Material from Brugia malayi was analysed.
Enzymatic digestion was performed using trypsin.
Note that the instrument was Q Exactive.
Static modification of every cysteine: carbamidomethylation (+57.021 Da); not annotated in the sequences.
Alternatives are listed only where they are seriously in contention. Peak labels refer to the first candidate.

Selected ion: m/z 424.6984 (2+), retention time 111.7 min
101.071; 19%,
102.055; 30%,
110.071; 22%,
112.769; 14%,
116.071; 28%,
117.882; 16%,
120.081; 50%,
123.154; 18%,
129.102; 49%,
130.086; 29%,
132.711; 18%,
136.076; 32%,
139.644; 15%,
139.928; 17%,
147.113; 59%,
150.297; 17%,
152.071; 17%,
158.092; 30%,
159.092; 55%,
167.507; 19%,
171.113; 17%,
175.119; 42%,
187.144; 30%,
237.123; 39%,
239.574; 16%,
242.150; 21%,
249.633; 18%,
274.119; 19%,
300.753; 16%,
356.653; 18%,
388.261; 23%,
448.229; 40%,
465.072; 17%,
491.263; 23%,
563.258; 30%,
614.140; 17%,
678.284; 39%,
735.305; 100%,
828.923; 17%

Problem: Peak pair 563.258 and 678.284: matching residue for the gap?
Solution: gap=115.026; residue=aspartate (D); residue mass=115.027

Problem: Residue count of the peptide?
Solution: 7 residues long.

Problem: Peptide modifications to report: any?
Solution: No modification to report.

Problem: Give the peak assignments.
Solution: 175.119 is y1 +R | 448.229 is y3 +WS | 563.258 is y4 +D | 678.284 is y5 +D | 735.305 is y6 +G | 171.113 is b2 +IG | 158.092 is y1-NH3 | 159.092 is immonium W

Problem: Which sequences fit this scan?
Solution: IGDDWSR (99%)

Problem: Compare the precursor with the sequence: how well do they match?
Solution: Theory gives m/z 424.6985; the error is then -0.2 ppm.

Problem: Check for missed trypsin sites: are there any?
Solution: Zero.